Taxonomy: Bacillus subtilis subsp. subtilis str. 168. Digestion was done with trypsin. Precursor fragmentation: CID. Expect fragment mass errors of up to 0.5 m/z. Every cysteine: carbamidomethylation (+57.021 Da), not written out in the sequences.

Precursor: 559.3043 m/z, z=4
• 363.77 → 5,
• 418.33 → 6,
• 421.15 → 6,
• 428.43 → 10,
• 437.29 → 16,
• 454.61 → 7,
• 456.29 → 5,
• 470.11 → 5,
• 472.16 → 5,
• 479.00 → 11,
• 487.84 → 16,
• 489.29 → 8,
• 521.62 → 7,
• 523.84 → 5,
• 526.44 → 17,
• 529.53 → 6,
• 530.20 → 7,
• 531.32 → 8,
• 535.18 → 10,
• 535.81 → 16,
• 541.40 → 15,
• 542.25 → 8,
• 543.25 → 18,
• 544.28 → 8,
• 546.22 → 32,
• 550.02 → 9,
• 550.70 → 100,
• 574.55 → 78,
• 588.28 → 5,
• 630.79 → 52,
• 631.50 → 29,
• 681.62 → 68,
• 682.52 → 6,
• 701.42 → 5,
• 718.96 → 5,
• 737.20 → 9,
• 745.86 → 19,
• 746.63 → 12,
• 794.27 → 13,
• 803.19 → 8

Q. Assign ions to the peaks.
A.
y10²⁺	574.55
y12²⁺	681.62
y11²⁺	630.79
y9²⁺	546.22
y13²⁺	745.86
b5	543.25
b8²⁺	437.29
b9²⁺	487.84
y8²⁺	489.29
y14²⁺	803.19
b4	472.16

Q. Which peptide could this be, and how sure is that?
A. DRAEASNETIGLFGLLRMLK [99%]